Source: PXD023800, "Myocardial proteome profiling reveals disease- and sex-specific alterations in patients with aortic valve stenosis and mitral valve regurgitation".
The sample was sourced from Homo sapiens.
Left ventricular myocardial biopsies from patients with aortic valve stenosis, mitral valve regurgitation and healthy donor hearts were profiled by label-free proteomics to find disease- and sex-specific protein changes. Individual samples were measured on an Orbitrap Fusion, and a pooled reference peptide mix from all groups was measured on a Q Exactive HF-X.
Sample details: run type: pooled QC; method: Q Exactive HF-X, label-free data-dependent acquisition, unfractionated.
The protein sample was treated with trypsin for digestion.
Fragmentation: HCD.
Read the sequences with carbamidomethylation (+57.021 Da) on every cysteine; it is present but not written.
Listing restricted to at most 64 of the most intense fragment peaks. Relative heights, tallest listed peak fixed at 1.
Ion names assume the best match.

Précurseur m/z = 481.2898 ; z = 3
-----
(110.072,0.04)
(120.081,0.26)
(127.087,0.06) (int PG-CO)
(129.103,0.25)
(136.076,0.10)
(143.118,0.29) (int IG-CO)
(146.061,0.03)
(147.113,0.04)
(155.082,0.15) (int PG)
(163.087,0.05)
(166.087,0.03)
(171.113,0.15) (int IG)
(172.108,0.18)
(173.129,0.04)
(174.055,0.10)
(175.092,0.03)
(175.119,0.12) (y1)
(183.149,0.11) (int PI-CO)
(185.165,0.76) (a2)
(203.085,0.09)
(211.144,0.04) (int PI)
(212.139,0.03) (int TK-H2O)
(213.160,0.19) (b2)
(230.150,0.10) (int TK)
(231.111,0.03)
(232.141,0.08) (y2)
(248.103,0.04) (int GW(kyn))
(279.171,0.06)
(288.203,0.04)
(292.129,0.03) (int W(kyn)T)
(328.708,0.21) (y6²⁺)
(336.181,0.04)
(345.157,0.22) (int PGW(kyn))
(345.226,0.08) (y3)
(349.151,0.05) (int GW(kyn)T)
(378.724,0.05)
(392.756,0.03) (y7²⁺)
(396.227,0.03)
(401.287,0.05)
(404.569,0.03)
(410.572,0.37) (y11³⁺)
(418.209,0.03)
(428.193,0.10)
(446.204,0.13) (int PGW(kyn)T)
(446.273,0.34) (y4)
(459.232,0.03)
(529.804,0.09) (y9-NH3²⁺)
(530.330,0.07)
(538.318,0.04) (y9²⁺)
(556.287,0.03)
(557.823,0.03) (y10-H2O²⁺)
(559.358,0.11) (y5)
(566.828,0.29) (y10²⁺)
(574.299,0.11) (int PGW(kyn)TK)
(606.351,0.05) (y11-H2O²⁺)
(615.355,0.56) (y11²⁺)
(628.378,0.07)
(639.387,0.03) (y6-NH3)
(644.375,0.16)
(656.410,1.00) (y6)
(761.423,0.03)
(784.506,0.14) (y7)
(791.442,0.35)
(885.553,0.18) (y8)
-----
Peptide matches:
- LVPGW(kyn)TKPITIGR | 0.90
Mods: oxidation to kynurenine on W5
Elemental formula: C67H112N18O17
Error: +1.6 ppm
Explained intensity: 72%
Protein match: Isocitrate dehydrogenase [NADP], mitochondrial (IDH2, P48735)
Stretches of unproven order: L1-V2